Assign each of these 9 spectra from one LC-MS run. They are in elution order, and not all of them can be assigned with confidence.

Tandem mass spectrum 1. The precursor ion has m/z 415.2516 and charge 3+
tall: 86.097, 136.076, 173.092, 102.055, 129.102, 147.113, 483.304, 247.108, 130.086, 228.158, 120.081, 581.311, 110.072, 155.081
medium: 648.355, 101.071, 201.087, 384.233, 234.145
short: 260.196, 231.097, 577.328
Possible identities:
- VRQVLATEISK, near certain, 99%
Elemental formula: C54H98N16O17
Matched intensity: 58%
Neutral mass: 1242.733 Da
Residues whose order the peaks leave open: V1-Q3, T7-I9
Annotation:
mz,ion
86.10,L/I immonium
101.07,Q immonium
102.06,E immonium
120.08,b2-NH3++
129.10,y1-H2O+
130.09,y1-NH3+
147.11,y1+
234.15,y2+
384.23,b3+
483.30,b4+
577.33,y5+
648.36,y6+

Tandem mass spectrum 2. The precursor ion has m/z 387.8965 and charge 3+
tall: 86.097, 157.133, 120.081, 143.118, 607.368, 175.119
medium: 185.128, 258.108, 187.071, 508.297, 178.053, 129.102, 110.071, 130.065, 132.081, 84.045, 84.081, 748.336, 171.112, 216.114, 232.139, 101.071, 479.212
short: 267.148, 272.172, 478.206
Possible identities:
- ALADAIVVHPR, near certain, 99%
Elemental formula: C52H88N16O14
Matched intensity: 60%
Neutral mass: 1160.668 Da
Residues whose order the peaks leave open: A1-L2, A3-I6, V8-H9
Annotation:
mz,ion
86.10,L/I immonium
110.07,H immonium
157.13,a2+
175.12,y1+
185.13,b2+
187.07,internal AD
258.11,internal ADA
272.17,y2+
508.30,y4+
607.37,y5+

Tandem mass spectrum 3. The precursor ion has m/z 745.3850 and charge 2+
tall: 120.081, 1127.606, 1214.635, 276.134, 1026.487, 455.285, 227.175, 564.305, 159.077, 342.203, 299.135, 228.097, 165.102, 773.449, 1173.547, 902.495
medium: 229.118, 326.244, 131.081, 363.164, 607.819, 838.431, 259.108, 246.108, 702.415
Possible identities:
- FQSPQEATAELLR, very likely, 90%
Elemental formula: C65H104N18O22
Matched intensity: 57%
Neutral mass: 1488.755 Da
Residues whose order the peaks leave open: F1-Q2, P4-Q5, T8-R13
Annotation:
mz,ion
120.08,F immonium
227.18,internal LL
259.11,b2-NH3+
276.13,b2+
363.16,b3+
564.31,y10++
607.82,y11++
702.42,y6+
773.45,y7+
902.50,y8+
1127.61,y10+
1214.64,y11+

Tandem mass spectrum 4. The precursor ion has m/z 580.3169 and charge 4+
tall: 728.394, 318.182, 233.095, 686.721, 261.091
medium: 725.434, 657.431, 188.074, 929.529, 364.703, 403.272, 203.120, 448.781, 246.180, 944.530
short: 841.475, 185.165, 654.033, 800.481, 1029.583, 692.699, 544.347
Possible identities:
- MEVIRLPGYTEDEKINIAVK, likely, 80%
- MEIIRLPGYTEDEKVNIAVK, long shot, 10%
The evidence is split between these peptides.
Neutral mass: 2317.238 Da
Annotation (top candidate):
mz,ion
233.10,a2+
246.18,y2+
261.09,b2+
448.78,y8-H2O++
544.35,y5+
657.43,y6+
686.72,y18+++
1029.58,y9+

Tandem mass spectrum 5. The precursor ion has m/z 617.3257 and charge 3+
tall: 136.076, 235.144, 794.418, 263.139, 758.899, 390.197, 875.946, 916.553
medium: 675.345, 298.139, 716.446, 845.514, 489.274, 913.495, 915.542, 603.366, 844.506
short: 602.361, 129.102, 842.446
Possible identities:
- VYAPNRFVLDWVNEK, very likely, 90%
Elemental formula: C87H128N22O23
Matched intensity: 78%
Neutral mass: 1848.955 Da
Residues whose order the peaks leave open: P4-D10, W11-V12, N13-K15
Annotation:
mz,ion
129.10,y1-H2O+
136.08,Y immonium
235.14,a2+
263.14,b2+
390.20,y3+
675.35,y5+
758.90,y12++
794.42,y13++
875.95,y14++

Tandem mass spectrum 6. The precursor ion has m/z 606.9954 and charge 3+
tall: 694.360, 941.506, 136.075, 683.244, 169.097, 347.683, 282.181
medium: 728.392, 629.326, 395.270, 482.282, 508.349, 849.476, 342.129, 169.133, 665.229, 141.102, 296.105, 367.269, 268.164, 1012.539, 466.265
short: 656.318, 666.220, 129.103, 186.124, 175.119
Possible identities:
- LPALIPEDYLPDVHAR, near certain, 99%
Elemental formula: C84H131N21O24
Matched intensity: 66%
Neutral mass: 1817.964 Da
Residues whose order the peaks leave open: L1-A3, P6-D8, P11-D12, V13-A15
Annotation:
mz,ion
136.08,Y immonium
141.10,internal PA-CO
169.10,internal PA
175.12,y1+
282.18,b3+
342.13,internal PED
347.68,y6++
367.27,a4+
395.27,b4+
482.28,y4+
508.35,b5+
656.32,y11++
694.36,y6+
849.48,b8+
1012.54,b9+
Probably mixed in: C[+57.0215]YGSTNPVNVVYATFK/3 at m/z 607.29, with y4+ 466.27, y5+ 629.33, b6+ 683.24, y6+ 728.39, y8+ 941.51

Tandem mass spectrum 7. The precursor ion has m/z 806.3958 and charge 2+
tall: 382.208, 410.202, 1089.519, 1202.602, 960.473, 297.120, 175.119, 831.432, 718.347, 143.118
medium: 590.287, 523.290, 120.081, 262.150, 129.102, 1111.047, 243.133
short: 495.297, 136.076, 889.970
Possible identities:
- [-17.0265]-QQGIIEELQNDVSR, very likely, 90%
Elemental formula: C67H110N20O26
Matched intensity: 90%
Neutral mass: 1610.777 Da
Residues whose order the peaks leave open: Q1-G3, N10-V12
Annotation:
mz,ion
175.12,y1+
243.13,internal IE
262.15,y2+
297.12,b3+
382.21,a4+
410.20,b4+
523.29,b5+
590.29,y5+
718.35,y6+
831.43,y7+
960.47,y8+
1089.52,y9+
1202.60,y10+

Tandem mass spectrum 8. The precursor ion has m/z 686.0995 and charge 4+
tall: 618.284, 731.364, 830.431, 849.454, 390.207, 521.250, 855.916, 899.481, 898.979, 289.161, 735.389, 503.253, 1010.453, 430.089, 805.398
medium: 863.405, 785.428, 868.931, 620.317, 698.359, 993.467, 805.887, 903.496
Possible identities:
- RKEITQFQTTLTHFFDQVMGASR, very likely, 90%
Elemental formula: C121H189N35O36S
Matched intensity: 44%
Neutral mass: 2740.369 Da
Residues whose order the peaks leave open: R1-Q6, T10-F14, D16-Q17, G20-R23
Annotation:
mz,ion
390.21,y4+
521.25,y5+
620.32,y6+
731.36,y7-NH3+
805.40,y14++
855.92,y15++
863.41,y8+
903.50,b7+
993.47,y17++
1010.45,y9+

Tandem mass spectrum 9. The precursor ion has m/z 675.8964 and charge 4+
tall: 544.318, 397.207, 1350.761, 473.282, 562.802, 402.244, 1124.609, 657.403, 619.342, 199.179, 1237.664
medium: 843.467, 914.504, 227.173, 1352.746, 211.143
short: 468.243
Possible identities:
- ILPVITIAREEDILPLADALAAGGIR, very likely, 90%
Elemental formula: C122H210N32O36
Matched intensity: 74%
Neutral mass: 2699.556 Da
Residues whose order the peaks leave open: P3-D12, I13-L16, D18-A19, G23-R26
Annotation:
mz,ion
199.18,a2+
211.14,internal LP
227.17,b2+
397.21,internal PLAD
402.24,y4+
468.24,internal PLADA
473.28,y5+
544.32,y6+
657.40,y7+
843.47,y9+
914.50,y10+
1350.76,b12+

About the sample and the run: This sample is of Pseudomonas putida KT2440 origin. Conditions of this sample: strain: PaW85 (KT2440 isogenic); material: whole cells; genotype: truA deletion; medium: M9 glucose + casamino acids; time: mid-log phase. Protease: trypsin. Instrument used: LTQ Orbitrap XL.